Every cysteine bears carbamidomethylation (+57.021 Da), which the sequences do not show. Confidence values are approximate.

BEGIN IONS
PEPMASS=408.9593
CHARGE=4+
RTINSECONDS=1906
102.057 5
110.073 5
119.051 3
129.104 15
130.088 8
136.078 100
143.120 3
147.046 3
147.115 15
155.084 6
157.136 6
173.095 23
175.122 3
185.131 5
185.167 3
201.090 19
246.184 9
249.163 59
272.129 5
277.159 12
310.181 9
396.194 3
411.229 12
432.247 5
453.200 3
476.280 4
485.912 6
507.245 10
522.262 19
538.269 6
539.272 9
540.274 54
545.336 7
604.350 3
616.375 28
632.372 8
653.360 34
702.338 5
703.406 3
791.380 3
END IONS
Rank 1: LPM(+15.99)AHIYHENTYK
Confidence: strong, 90%
Molecular formula: C74H109N19O21S
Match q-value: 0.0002
Taxon: Carnobacterium maltaromaticum
Observed mass: 1631.808 Da
Residues the ladder does not order: P2-Y7, H8-N10
Peaks accounted for: y(1) +K = 147.12, y(2) +Y = 310.18, y(3) +T = 411.23, y(6) +HEN = 791.38, y(6)^2+ = 396.19, y(12)^3+ = 507.25, y(1)-H2O = 129.10, y(1)-NH3 = 130.09, PM(+15.99)AH internal = 453.20, imm E = 102.06, imm H = 110.07, imm Y = 136.08

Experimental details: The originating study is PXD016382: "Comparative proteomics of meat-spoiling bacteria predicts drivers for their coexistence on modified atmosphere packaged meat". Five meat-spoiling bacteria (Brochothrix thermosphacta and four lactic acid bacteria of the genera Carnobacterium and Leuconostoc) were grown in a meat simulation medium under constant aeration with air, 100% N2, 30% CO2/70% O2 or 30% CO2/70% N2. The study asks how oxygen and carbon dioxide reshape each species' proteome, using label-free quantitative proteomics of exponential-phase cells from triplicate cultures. Conditions of this sample: material: bacterial cells; medium: meat simulation medium; time: exponential growth phase. Digest: trypsin. Measured on Q Exactive HF-X (HCD).